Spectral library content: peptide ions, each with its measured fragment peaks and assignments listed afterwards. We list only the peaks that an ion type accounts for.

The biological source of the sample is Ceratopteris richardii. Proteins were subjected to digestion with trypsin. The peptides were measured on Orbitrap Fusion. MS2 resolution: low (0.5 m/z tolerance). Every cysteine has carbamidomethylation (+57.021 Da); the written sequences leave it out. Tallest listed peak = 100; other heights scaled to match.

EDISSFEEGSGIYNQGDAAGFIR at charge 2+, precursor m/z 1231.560
492.37	9% (y4)
634.44	20% (y6)
806.49	27% (y8)
807.47	10% (y8 iso1)
934.65	11% (y9)
937.38	11% (b8)
1048.59	50% (y10)
1049.53	19% (y10 iso1)
1053.26	9% (y20²⁺)
1211.62	100% (y11)
1212.67	47% (y11 iso1)
1251.66	10% (b12)
1324.78	11% (y12)
1381.69	36% (y13)
1382.75	22% (y13 iso1)
1396.72	9% (b13-H2O)
1414.77	13% (b13)
1468.81	24% (y14)
1469.80	15% (y14 iso1)
1525.72	48% (y15)
1526.78	33% (y15 iso1)
1639.84	10% (b15-NH3)
1654.86	26% (y16)
1655.76	26% (y16 iso1)
1656.81	19% (b15)
1657.79	10% (b15 iso1)
1783.96	18% (y17)
1784.86	12% (y17 iso1)
ID confidence: firm, 99%

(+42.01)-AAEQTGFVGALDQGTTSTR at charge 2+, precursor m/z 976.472
543.24	16% (b5)
582.23	28% (b6-H2O)
600.42	24% (b6)
622.35	23% (y6)
747.35	74% (b7)
748.38	28% (b7 iso1)
750.23	27% (y7)
751.13	17% (y7 iso1)
846.49	67% (b8)
847.45	34% (b8 iso1)
865.35	92% (y8)
866.35	33% (y8 iso1)
903.51	30% (b9)
920.16	17% (y18²⁺)
1049.66	17% (y10)
1087.59	40% (b11)
1106.57	100% (y11)
1107.58	87% (y11 iso1)
1205.71	35% (y12)
1206.80	27% (y12 iso1)
1387.51	16% (b14)
1409.86	17% (y14)
ID confidence: firm, 99%

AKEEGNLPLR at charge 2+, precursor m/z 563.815
200.09	4% (b2)
329.07	6% (b3)
385.21	7% (y3)
498.45	5% (y4)
515.36	4% (b5)
528.24	11% (y9²⁺)
554.38	100% (precursor-H2O²⁺)
669.37	7% (y6)
798.50	9% (y7)
799.47	4% (y7 iso1)
927.49	20% (y8)
928.49	13% (y8 iso1)
ID confidence: firm, 99%

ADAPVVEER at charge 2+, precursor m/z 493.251
175.14	2% (y1)
187.10	8% (b2)
230.10	2% (a3)
258.15	19% (b3)
304.18	6% (y2)
337.16	5% (b4-H2O)
355.18	3% (b4)
364.73	75% (y6²⁺)
400.33	66% (y7²⁺)
433.19	19% (y3)
434.21	4% (y3 iso1)
454.20	10% (b5)
484.16	100% (precursor-H2O²⁺)
532.23	21% (y4)
533.21	6% (y4 iso1)
535.27	5% (b6-H2O)
553.33	11% (b6)
554.36	2% (b6 iso1)
631.34	18% (y5)
632.33	6% (y5 iso1)
664.38	2% (b7-H2O)
682.40	7% (b7)
728.43	81% (y6)
729.39	31% (y6 iso1)
799.39	20% (y7)
800.48	6% (y7 iso1)
811.42	3% (b8)
ID confidence: firm, 99%

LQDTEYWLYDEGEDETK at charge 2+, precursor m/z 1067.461
678.31	21% (y6)
807.38	21% (y7)
808.47	12% (y7 iso1)
908.38	13% (a7)
922.34	74% (y8)
923.40	18% (y8 iso1)
936.44	34% (b7)
937.55	12% (b7 iso1)
1031.49	31% (b8-H2O)
1049.49	98% (b8)
1050.54	21% (b8 iso1)
1085.42	95% (y9)
1086.46	42% (y9 iso1)
1198.54	100% (y10)
1199.65	29% (y10 iso1)
1212.50	14% (b9)
1213.66	10% (b9 iso1)
1384.57	90% (y11)
1385.54	37% (y11 iso1)
1456.62	12% (b11)
1496.65	10% (b12-NH3)
1547.73	52% (y12)
1548.69	27% (y12 iso1)
1642.78	11% (b13)
1676.70	14% (y13)
1777.80	13% (y14)
1892.77	23% (y15)
ID confidence: firm, 99%